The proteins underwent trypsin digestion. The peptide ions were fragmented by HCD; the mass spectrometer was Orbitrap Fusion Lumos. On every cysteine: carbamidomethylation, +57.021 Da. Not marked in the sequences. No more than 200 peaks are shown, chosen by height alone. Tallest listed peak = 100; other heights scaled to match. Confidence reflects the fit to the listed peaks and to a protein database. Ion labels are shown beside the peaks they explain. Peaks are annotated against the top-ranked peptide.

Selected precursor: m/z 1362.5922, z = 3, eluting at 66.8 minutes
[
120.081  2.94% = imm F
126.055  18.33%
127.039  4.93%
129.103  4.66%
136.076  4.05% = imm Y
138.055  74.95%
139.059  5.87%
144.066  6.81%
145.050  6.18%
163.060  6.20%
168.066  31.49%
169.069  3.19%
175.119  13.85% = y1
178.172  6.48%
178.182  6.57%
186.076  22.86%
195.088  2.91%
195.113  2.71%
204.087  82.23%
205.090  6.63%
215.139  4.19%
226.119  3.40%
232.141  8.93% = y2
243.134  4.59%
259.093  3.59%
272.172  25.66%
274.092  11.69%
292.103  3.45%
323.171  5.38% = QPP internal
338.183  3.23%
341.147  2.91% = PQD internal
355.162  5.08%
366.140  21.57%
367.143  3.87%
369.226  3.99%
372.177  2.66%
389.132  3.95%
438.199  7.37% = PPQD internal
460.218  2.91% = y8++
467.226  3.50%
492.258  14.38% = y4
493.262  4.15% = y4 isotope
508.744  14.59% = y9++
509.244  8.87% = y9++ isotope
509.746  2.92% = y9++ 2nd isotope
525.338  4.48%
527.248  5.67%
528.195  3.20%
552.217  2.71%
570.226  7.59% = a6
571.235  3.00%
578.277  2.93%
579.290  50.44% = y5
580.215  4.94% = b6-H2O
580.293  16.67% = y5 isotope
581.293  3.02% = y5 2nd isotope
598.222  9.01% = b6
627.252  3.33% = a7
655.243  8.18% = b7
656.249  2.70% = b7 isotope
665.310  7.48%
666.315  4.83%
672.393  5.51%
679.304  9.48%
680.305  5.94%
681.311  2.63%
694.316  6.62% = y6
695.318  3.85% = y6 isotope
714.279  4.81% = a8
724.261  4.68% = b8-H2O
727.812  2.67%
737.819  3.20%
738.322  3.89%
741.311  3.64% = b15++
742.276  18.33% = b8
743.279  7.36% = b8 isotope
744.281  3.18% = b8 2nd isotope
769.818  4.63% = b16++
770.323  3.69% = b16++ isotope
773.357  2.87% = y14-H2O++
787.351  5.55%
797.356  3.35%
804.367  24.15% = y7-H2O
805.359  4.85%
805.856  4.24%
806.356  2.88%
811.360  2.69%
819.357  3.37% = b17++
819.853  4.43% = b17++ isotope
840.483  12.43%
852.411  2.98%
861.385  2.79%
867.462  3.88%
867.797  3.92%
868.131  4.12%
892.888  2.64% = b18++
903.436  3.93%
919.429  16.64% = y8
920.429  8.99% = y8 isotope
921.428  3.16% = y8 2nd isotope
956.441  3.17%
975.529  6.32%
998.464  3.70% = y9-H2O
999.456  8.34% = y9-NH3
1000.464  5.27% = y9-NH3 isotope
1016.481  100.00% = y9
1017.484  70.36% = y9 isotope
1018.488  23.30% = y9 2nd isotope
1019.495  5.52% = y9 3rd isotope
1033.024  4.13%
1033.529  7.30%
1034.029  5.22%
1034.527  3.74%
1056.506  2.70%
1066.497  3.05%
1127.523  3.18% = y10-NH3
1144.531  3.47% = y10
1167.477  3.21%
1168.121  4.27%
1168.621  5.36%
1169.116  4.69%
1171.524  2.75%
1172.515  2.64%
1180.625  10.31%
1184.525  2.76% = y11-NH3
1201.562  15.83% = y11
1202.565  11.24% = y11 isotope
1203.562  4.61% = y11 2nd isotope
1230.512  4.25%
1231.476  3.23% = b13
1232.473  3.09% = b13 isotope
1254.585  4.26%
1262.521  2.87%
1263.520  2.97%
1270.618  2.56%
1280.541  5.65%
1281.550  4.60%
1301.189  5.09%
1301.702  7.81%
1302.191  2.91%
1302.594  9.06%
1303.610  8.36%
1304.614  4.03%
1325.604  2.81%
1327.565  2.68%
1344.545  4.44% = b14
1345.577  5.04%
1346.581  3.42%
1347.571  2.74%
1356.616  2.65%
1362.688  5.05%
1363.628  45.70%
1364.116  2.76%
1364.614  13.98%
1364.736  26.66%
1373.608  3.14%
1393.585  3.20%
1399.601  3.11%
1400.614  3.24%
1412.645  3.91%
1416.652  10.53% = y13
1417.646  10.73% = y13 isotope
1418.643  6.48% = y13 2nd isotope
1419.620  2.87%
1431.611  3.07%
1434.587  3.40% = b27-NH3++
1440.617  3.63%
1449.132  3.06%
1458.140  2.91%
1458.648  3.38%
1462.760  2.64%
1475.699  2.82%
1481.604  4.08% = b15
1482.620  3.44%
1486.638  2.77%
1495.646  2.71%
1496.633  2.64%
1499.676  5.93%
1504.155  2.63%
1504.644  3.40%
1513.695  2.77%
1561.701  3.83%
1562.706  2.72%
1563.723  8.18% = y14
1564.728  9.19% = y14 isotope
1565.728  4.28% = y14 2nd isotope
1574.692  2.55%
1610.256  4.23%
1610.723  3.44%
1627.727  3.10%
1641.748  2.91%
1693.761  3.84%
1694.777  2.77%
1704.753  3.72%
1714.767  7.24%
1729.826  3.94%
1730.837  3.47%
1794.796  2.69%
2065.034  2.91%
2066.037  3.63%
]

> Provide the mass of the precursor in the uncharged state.
Taking the proton mass 1.00728 off the m/z and then multiplying by 3 gives 4084.755 Da.

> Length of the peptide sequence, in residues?
38 residues in total.

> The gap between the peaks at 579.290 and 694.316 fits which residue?
The gap equals 115.026 and corresponds to aspartate (D), which has a residue mass of 115.027.

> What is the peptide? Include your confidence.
{"DNSGSHGSPTSGM(ox)LHGVFFSCNTEFNTGQPPQDSPYGR": "high, 99%"}

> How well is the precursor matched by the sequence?
The calculated m/z equals 1362.5853; accordingly, the error equals +5.1 ppm.